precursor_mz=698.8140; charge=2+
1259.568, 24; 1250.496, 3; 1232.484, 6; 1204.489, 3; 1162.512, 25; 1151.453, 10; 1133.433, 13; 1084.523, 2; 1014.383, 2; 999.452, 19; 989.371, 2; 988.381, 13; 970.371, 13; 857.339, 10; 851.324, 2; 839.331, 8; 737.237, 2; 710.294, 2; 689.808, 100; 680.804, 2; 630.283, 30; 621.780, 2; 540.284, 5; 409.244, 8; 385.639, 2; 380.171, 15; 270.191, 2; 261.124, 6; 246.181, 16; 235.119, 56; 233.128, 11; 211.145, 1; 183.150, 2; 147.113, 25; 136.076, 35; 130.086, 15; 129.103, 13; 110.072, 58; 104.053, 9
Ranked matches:
  HPYSNEEMYVK	99%
Elemental formula: C62H89N15O20S | Monoisotopic mass: 1395.6129 Da | Taxon: Nezara viridula | Order taken from the database: S4-E7
Peak annotations: precursor-H2O 2+ (689.808) | immonium H (110.072) | b2 (235.119) | immonium Y (136.076) | y10 2+ (630.283) | y9 (1162.512) | y1 (147.113) | y10 (1259.568) | y8 (999.452) | y2 (246.181) | y1-NH3 (130.086) | b3-H2O (380.171) | b9-H2O (1133.433) | y1-H2O (129.103) | b8 (988.381) | b8-H2O (970.371) | int(PY-CO) (233.128) | b9 (1151.453) | b7 (857.339) | immonium M (104.053) | y3 (409.244) | b7-H2O (839.331) | int(PY) (261.124) | y4 (540.284) | b6-H2O (710.294)

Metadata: Sample species: Nezara viridula. Conditions of this sample: material: salivary glands; sex and stage: mature female; extract: soluble protein extract, trypsin digest. Protein digestion was performed with trypsin. Analysis was carried out on Q Exactive Plus.